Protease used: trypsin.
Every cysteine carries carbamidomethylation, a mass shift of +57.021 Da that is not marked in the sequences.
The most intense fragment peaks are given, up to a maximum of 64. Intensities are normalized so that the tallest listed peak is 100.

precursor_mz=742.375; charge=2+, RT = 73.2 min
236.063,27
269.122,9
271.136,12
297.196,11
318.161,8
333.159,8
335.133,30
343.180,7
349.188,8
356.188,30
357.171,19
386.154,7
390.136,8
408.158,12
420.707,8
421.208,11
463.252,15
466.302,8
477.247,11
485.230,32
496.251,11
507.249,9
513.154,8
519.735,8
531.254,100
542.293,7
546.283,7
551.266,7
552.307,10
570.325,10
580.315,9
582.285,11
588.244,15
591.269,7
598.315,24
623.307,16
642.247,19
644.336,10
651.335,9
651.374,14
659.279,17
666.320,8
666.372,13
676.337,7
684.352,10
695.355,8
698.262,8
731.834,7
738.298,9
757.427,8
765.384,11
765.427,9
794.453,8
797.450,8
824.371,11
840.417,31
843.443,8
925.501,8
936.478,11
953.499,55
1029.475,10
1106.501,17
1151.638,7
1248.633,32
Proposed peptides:
- DAGLQINQLPVVGC - 90%
Molecular formula: C63H106N18O21S
Theoretical neutral mass: 1482.7501 Da
Share of listed intensity explained: 42%
Backbone bonds with an ion: 7 of 13
Peptide ends: one end was not made by the enzyme
Marked peaks:
236.063,27 y2
269.122,9 none
271.136,12 none
297.196,11 none
318.161,8 none
333.159,8 none
335.133,30 y3
343.180,7 none
349.188,8 none
356.188,30 internal QIN
357.171,19 b4
386.154,7 none
390.136,8 none
408.158,12 none
420.707,8 none
421.208,11 none
463.252,15 none
466.302,8 none
477.247,11 none
485.230,32 b5
496.251,11 none
507.249,9 none
513.154,8 none
519.735,8 none
531.254,100 y5
542.293,7 none
546.283,7 none
551.266,7 none
552.307,10 none
570.325,10 none
580.315,9 b6-H2O
582.285,11 none
588.244,15 none
591.269,7 none
598.315,24 b6
623.307,16 none
642.247,19 none
644.336,10 y6
651.335,9 none
651.374,14 none
659.279,17 none
666.320,8 none
666.372,13 none
676.337,7 none
684.352,10 none
695.355,8 none
698.262,8 none
731.834,7 none
738.298,9 none
757.427,8 none
765.384,11 none
765.427,9 none
794.453,8 none
797.450,8 none
824.371,11 none
840.417,31 b8
843.443,8 none
925.501,8 a9
936.478,11 b9-NH3
953.499,55 b9
1029.475,10 none
1106.501,17 none
1151.638,7 none
1248.633,32 none